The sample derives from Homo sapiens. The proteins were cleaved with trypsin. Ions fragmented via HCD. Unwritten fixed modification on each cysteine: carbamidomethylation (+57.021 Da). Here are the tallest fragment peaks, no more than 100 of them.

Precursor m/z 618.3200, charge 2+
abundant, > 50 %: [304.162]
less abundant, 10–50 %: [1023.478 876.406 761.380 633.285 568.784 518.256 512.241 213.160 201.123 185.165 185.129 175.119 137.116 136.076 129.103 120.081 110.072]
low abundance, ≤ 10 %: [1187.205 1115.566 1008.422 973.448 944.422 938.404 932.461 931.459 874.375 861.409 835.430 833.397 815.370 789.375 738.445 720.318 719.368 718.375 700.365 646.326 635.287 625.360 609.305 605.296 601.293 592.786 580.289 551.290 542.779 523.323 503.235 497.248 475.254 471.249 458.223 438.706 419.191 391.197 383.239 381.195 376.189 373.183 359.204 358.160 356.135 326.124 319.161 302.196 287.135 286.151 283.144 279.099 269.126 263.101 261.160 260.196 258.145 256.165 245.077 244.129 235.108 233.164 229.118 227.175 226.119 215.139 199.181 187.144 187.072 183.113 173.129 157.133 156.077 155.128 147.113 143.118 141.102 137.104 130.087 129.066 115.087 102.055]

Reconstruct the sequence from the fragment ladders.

Converting the precursor at m/z 618.3200 (2+) to neutral mass gives 1234.625 Da.

y series read C-terminus first; origin at water plus a proton (19.018):
y1 175.119: +156.101 = R
y2 304.162: +129.043 = E
y3 419.191: +115.029 = a gap consistent with D
y4 518.256: +99.065 = V
y5 633.285: +115.029 = D
y6 761.380: +128.095 = K
y7 876.406: +115.026 = D
y8 1023.478: +147.072 = F
MH+ - last y ion: 212.15 = a gap that fits L/I + V (order open)

b ions read from the N-terminal end; the starting point is a proton (1.007):
b2 213.160: +212.153 = a gap that fits L/I + V (order open)
b4 475.254: +262.094 = a gap that fits D + F, or M + M (order open)
b6 718.375: +243.121 = a gap that fits D + K, or R + S (order open)
b8 932.461: +214.086 = a gap that fits D + V (order open)
Subtracting water and the last b ion from MH+: 285.16 = a gap that fits E + R, or V + W (order open)

Combined: <gap 212.153>FDKDV<gap 115.029>ER. These steps give only the mass of each gap.

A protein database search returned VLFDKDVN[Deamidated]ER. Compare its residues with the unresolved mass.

VL accounts for the 212.153 gap (calc. 212.152).
N[Deamidated] accounts for the 115.029 gap (calc. 115.027).
Calculated mass 1234.619 Da; observed 1234.625 Da.

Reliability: 0.99
Labelled peaks:
- 304.162: y2
- 185.165: a2
- 512.241: y8^2+
- 120.081: imm. F
- 213.160: b2
- 175.119: y1
- 1023.478: y8
- 568.784: y9^2+
- 876.406: y7
- 518.256: y4
- 633.285: y5
- 761.380: y6
- 233.164: LF-CO internal
- 419.191: y3
- 438.706: y7^2+
- 932.461: b8
- 718.375: b6
- 381.195: y6^2+
- 261.160: LF internal
- 245.077: N[Deamidated]E internal
- 609.305: precursor-H2O^2+
- 244.129: DK internal
- 102.055: imm. E
- 263.101: FD internal
- 503.235: y8-H2O^2+
- 286.151: y2-H2O
- 458.223: b8-NH3^2+
- 235.108: FD-CO internal
- 287.135: y2-NH3
- 475.254: b4
- 391.197: FDK internal
- 376.189: LFD internal
- 700.365: b6-H2O